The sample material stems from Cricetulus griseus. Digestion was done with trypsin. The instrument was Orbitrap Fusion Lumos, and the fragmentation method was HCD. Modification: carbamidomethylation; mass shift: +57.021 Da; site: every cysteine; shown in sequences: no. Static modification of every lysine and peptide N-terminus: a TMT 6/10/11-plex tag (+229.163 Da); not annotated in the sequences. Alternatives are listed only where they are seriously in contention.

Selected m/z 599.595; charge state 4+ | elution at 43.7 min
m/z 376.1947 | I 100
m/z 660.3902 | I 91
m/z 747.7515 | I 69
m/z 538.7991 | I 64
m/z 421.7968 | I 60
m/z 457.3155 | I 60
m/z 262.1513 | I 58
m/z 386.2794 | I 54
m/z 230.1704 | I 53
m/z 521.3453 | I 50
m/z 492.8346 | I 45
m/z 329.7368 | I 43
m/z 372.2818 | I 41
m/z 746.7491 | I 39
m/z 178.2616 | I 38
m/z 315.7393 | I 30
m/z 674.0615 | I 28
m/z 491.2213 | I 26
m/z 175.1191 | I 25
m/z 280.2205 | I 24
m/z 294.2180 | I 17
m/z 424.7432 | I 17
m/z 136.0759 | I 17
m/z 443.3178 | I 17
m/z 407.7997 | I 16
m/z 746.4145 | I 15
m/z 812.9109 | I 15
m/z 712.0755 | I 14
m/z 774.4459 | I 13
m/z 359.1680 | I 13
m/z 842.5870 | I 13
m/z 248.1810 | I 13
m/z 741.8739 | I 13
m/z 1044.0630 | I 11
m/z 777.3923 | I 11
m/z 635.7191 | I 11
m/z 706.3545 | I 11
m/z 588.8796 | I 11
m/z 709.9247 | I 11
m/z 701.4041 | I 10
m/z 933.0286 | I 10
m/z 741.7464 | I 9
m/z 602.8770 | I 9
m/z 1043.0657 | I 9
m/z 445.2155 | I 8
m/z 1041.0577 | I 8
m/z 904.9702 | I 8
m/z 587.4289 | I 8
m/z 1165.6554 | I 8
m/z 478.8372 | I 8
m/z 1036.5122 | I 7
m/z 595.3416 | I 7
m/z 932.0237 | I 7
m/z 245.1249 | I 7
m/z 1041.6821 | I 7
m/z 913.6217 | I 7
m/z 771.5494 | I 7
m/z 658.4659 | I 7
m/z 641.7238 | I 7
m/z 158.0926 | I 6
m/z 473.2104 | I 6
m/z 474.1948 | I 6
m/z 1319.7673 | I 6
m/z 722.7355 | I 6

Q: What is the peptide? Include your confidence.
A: KALAAAGYDVEKN(+0.98)NSR
Est. probability: 0.90
Alternative assignments: KALAAAGYDVEKNN(+0.98)SR (prob. 0.05)
Positional isomers that this scan does not fully resolve.

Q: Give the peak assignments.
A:
y3	376.1947
b9^2+	660.3902
y7^2+	538.7991
b4^2+	421.7968
b5^2+	457.3155
y2	262.1513
b3^2+	386.2794
intact tag	230.1704
b7^2+	521.3453
b6^2+	492.8346
b2^2+	329.7368
b13^3+	674.0615
y4	491.2213
y1	175.1191
b1^2+	294.2180
y5^2+	424.7432
imm Y	136.0759
y13^2+	812.9109
b14^3+	712.0755
b11^2+	774.4459
y3-NH3	359.1680
b4	842.5870
y11^2+	741.8739
y12^2+	777.3923
b12^3+	635.7191
y10^2+	706.3545
b10^2+	709.9247
internal-DVEK	701.4041
b8^2+	602.8770
y15^2+	904.9702
b1	587.4289
p-NH3^4+	595.3416
y2-NH3	245.1249
b7	1041.6821
b5	913.6217
b3	771.5494
b2	658.4659
y1-NH3	158.0926
y4-H2O	473.2104
y4-NH3	474.1948
b9	1319.7673

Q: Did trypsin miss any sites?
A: After K1 and K12; 2 in total.

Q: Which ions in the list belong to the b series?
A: b1, b2, b3, b4, b5, b6, b7, b8, b9, b10, b11, b12, b13 and b14.

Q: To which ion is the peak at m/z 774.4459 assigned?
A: That's b11^2+ at m/z 774.4459, in other words the first 11 residues (KALAAAGYDVE), charge 2+.

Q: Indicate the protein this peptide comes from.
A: Histone H2A type 1 (I79_008702, G3HDT6), residues 176 to 191; the same sequence is also encoded elsewhere (other genes: 6).